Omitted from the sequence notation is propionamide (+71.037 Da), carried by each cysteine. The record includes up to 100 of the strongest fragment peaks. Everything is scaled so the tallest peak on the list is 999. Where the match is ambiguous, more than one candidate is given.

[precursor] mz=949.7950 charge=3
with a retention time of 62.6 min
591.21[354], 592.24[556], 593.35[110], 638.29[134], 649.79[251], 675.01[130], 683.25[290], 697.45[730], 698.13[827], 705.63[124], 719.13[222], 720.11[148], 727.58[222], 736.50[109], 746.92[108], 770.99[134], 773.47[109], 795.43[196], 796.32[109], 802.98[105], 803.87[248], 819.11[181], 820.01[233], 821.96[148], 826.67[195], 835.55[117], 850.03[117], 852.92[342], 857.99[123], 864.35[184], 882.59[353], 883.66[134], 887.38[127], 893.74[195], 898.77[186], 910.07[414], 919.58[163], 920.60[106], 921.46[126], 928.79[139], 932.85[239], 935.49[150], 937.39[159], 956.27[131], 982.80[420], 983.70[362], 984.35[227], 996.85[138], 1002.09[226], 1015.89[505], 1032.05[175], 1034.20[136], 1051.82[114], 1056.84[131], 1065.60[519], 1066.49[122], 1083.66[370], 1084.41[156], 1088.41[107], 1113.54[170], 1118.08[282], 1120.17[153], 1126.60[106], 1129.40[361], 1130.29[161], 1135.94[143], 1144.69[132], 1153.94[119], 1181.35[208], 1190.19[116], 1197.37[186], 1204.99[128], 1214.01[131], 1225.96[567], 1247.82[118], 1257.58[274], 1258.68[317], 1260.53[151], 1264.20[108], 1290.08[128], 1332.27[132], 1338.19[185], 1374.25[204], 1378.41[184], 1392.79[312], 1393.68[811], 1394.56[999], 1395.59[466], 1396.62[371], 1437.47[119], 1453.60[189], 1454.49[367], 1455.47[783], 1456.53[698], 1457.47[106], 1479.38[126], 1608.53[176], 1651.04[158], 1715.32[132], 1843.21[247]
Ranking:
* AYYNGISLFNN[+0.9840]PVPYWEVQPATFR (confidence 45%)
* AYYNGISLFN[+0.9840]NPVPYWEVQPATFR (confidence 40%)
These differ only in where the modification sits.
Source protein: Biglycan (BGN, P21810)
Protein's organism: Homo sapiens
Fragment assignments for the leading candidate: 591.21: y5; 697.45: y11 2+; 746.92: y12 2+; 795.43: y13 2+; 852.92: y14 2+; 857.99: b15 2+; 864.35: b8-H2O; 882.59: b8; 883.66: b8 13C; 910.07: y15 2+; 1015.89: b17 2+; 1083.66: y18 2+; 1120.17: b19-H2O 2+; 1126.60: b10-NH3; 1129.40: b19 2+; 1225.96: y21 2+; 1258.68: b11; 1393.68: y11

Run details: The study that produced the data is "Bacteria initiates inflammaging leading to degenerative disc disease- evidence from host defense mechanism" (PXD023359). The sample was taken from Homo sapiens. Sample details: clinical group: normal disc. The proteins were cleaved with trypsin. For these measurements the instrument was LTQ Orbitrap Velos and fragmentation was done by CID. The fragment scans are low resolution (about ±0.5 m/z).